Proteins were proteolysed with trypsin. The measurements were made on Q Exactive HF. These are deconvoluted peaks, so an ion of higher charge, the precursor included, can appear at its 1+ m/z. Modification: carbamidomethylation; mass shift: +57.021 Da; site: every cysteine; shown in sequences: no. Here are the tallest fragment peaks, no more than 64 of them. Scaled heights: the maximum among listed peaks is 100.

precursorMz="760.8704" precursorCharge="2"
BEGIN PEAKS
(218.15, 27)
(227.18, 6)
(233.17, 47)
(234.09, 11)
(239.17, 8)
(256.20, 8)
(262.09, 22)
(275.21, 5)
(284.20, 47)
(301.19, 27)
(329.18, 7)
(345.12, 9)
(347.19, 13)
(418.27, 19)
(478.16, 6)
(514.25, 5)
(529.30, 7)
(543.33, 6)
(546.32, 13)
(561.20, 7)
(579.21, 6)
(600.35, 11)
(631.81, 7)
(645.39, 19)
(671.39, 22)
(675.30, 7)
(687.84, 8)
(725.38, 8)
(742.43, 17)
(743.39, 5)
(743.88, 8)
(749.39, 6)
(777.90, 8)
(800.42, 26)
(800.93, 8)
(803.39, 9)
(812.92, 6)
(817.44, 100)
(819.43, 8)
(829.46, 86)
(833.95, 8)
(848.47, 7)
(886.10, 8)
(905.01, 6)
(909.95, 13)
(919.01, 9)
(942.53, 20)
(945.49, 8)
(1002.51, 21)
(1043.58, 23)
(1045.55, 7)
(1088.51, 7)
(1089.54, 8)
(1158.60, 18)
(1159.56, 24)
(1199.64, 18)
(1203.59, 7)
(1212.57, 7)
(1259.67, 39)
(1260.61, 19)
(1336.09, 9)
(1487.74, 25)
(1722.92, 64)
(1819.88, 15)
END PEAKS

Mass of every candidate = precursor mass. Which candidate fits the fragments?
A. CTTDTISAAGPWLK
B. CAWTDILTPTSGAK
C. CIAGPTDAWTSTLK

CTTDTISAAGPWLK, choice A. Count the b and y ions that match: 12 for A, 2 for B and 0 for C.

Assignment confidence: 90%
Peak identities:
| m/z | ion |
|---|---|
| 543.33 | y4 |
| 600.35 | y5 +G |
| 671.39 | y6 +A |
| 742.43 | y7 +A |
| 829.46 | y8 +S |
| 942.53 | y9 +I |
| 1043.58 | y10 +T |
| 1158.60 | y11 +D |
| 1259.67 | y12 +T |
| 262.09 | b2 +CT |
| 478.16 | b4 +TD |
| 579.21 | b5 +T |
| 345.12 | b3-H2O |
| 561.20 | b5-H2O |
| 234.09 | a2 |